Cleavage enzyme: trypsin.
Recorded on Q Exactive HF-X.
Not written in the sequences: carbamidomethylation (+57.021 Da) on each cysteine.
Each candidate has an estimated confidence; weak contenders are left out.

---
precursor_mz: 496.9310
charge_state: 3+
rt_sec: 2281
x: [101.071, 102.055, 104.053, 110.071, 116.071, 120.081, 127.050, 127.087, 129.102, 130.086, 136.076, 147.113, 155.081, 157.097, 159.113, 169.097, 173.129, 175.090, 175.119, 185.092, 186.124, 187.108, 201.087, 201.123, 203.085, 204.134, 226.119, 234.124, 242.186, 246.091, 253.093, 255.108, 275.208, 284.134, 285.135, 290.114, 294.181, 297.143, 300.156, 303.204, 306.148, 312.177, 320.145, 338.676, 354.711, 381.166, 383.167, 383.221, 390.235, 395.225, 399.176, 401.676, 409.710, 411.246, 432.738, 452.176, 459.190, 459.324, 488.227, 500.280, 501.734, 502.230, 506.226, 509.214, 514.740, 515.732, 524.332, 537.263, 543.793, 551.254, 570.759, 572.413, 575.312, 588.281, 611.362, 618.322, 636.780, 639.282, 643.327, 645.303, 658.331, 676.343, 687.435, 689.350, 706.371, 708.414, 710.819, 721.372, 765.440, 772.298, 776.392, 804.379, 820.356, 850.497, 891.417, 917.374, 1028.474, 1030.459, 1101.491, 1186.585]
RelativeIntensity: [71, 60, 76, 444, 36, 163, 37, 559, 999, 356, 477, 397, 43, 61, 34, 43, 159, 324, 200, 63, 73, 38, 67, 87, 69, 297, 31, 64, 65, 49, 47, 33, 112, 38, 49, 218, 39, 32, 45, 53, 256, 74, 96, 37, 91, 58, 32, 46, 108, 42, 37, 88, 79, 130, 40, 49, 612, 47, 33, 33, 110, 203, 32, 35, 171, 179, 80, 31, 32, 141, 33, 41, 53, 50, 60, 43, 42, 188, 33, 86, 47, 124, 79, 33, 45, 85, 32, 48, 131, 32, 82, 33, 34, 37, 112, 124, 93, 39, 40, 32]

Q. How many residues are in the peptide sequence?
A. Length: 12 residues.

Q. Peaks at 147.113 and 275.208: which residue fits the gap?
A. The difference is 128.095, which corresponds to lysine (K), residue mass 128.095.

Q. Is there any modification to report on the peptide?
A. No, none.

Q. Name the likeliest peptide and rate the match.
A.
  DRETHYDIALKK: 99%

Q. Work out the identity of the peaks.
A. {"147.113": "y1", "275.208": "y2", "459.324": "y4", "572.413": "y5", "687.435": "y6", "850.497": "y7", "502.230": "b4", "639.282": "b5", "320.145": "b5^2", "401.676": "b6^2", "917.374": "b7", "459.190": "b7^2", "1030.459": "b8", "515.732": "b8^2", "1101.491": "b9", "551.254": "b9^2", "129.102": "y1-H2O", "130.086": "y1-NH3", "255.108": "b2-NH3", "383.167": "b3-H2O", "300.156": "internal DIA", "102.055": "imm. E", "110.071": "imm. H", "136.076": "imm. Y"}

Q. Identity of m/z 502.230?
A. m/z 502.230 is assigned as b4, that is, the first 4 residues (DRET), charge 1+.

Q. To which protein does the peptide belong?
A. Acyl-coenzyme A oxidase (DPMN_183113, A0A9D4DHL7, Dreissena polymorpha), residues 83 to 94.

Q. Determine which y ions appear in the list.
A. y1, y2, y4, y5, y6 and y7.